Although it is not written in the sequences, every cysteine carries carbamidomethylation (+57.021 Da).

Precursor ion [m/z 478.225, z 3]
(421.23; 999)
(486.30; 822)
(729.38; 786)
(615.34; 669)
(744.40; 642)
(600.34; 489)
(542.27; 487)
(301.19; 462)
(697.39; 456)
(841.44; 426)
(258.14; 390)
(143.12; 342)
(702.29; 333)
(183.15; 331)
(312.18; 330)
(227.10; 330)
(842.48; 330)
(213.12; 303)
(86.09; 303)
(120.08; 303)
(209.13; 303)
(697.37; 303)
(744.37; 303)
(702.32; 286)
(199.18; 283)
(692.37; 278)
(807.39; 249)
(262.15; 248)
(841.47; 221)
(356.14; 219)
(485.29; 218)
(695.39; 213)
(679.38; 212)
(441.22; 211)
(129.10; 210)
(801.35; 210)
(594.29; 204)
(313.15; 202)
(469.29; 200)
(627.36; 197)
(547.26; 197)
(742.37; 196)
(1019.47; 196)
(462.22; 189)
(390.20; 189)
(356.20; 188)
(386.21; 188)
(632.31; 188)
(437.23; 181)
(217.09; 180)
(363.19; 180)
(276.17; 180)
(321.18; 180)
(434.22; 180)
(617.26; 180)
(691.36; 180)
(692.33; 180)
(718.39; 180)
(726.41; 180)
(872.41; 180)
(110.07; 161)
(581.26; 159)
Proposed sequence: TPNTFAVCTEHR
Est. probability: 99%
Elemental formula: C60H93N19O20S
Backbone bonds with an ion: 8 of 11
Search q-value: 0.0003
Organism: Homo sapiens
Measured neutral mass: 1431.653 Da
Order not fixed by the main ion series: T1-N3, H11-R12
Peak identities: {"imm(H)": 110.07, "imm(F)": 120.08, "y2": 312.18, "b3": 313.15, "y3": 441.22, "y4": 542.27, "b6": 632.31, "y5": 702.29, "y6": 801.35, "y7": 872.41, "y8": 1019.47}

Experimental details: The sample is from Homo sapiens. Recorded for this sample: strain: 414C2 induced pluripotent stem cell line; material: cells. Digestion enzyme: trypsin. MS/MS acquired on TripleTOF 5600.